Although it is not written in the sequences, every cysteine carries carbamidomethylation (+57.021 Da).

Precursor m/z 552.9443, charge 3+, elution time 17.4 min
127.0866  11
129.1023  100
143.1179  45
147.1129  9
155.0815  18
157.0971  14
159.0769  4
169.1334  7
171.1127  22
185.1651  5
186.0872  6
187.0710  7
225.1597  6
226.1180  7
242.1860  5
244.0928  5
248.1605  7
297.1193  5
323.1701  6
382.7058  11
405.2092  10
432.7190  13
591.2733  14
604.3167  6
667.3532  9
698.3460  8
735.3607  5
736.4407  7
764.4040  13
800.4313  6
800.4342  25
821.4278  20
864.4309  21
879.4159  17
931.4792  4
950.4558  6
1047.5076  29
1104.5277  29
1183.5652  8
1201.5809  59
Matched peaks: no ion series assigned
Proposed peptide: not identified

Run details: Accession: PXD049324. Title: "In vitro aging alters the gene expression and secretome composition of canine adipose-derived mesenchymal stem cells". Sampled organism(s): Canis lupus familiaris. Recorded for this sample: strain: adipose-derived mesenchymal stem cells; material: secretome (conditioned culture medium); health: healthy donor; medium: serum-free DMEM low glucose, 48 h; extract: TCA/deoxycholate protein precipitation, trypsin digest. The digestion used trypsin. Source instrument: Q Exactive Plus.